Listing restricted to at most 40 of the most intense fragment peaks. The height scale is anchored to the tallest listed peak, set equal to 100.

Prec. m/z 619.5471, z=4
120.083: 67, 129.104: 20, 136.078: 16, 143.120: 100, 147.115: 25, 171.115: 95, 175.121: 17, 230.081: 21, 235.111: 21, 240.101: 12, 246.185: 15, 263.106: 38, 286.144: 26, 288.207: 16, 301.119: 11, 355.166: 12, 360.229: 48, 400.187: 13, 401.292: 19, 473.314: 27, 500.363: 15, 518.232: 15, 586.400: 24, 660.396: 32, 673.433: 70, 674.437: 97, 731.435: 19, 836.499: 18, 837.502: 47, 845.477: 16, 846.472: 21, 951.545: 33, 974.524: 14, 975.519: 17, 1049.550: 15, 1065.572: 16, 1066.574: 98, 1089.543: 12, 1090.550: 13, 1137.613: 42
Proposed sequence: QQEFQNMELTHHYGEIDKLD, probability 0.60; or something unlisted, probability 0.40
Observed mass: 2474.159 Da
Annotated peaks: imm F 120.083 | imm Y 136.078 | b2-NH3 240.101

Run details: Recorded for this sample: material: bacterial cells; medium: meat simulation medium; time: exponential growth phase. For digestion, trypsin was used. Peptides were fragmented with HCD and the spectra were recorded on Q Exactive HF-X.